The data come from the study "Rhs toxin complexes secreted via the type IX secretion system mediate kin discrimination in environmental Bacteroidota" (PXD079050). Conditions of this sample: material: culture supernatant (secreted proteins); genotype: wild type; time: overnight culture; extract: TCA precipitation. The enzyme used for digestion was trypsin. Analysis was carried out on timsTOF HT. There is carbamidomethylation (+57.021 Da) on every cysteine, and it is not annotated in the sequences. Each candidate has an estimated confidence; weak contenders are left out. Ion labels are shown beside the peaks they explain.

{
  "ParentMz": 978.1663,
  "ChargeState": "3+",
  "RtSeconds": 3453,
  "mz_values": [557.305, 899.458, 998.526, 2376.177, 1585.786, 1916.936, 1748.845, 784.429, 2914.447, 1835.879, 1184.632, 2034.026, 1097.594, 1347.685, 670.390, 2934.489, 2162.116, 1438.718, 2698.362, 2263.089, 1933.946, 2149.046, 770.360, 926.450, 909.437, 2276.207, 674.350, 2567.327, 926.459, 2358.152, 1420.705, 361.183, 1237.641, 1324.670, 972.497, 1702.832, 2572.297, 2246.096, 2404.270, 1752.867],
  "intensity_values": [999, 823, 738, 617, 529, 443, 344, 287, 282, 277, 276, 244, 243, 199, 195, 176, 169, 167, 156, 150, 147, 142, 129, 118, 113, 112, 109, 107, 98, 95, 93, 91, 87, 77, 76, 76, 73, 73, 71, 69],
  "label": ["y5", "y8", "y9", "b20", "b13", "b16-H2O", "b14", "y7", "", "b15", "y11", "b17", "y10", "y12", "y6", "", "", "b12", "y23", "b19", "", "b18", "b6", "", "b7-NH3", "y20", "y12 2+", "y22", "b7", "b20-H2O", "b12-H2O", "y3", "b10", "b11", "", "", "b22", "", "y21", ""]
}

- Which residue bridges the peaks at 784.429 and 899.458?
  Measured gap 115.029 versus residue mass 115.027: a match to aspartate (D).

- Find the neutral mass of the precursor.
  Take the m/z, subtract 1.00728, multiply what remains by 3, and you get 2931.477 Da.

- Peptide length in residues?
  The peptide has 25 residues.

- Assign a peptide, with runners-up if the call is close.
  AYMYQIRPTISNFYSVVDNLPVGER
Est. probability: 0.99
Also possible: nothing close

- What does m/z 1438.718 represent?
  Peak at m/z 1438.718, assigned b12: the first 12 residues (AYMYQIRPTISN), charge 1+.